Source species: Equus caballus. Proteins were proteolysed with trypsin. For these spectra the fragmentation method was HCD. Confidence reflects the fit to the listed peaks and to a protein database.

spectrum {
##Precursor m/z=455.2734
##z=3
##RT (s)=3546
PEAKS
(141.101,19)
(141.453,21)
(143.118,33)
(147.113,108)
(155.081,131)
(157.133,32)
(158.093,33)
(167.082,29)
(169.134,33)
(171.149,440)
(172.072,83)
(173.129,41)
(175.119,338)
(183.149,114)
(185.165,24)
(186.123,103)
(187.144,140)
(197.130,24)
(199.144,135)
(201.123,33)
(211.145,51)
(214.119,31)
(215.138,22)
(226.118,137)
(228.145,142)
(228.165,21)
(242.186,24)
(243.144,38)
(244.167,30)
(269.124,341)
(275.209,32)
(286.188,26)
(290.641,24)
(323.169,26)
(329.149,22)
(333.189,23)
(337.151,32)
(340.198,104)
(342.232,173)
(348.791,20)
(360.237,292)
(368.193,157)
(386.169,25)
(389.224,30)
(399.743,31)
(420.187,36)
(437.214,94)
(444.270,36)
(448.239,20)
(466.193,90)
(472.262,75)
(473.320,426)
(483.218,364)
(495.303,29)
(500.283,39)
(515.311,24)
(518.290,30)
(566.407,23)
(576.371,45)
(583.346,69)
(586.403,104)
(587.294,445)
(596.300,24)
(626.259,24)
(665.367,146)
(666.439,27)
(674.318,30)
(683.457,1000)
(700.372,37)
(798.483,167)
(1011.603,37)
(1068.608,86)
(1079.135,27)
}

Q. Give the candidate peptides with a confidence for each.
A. VVPGNVDPLLGKR
Reliability: confident, 99%

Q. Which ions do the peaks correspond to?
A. int(PG) (155.081) | y1-NH3+ (158.093) | int(VP-CO) (169.134) | a2+ (171.149) | int(GN) (172.072) | y1+ (175.119) | int(PL-CO) (183.149) | int(GK) (186.123) | int(VP) (197.130) | b2+ (199.144) | int(PL) (211.145) | int(NV) (214.119) | int(PGN) (269.124) | y2-NH3+ (286.188) | int(NVD) (329.149) | y6++ (342.232) | y3+ (360.237) | int(VPGN) (368.193) | int(GNVD) (386.169) | y7++ (399.743) | y4+ (473.320) | int(PGNVD) (483.218) | y5+ (586.403) | y6+ (683.457) | y7+ (798.483) | y9+ (1011.603) | y10+ (1068.608)

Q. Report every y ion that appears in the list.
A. y1, y3, y4, y5, y6, y7, y9 and y10.

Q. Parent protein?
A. CMP-N-acetylneuraminate-beta-galactosamide-alpha-2,3-sialyltransferase 1 (ST3GAL1, F6Q8K7), residues 125 to 137.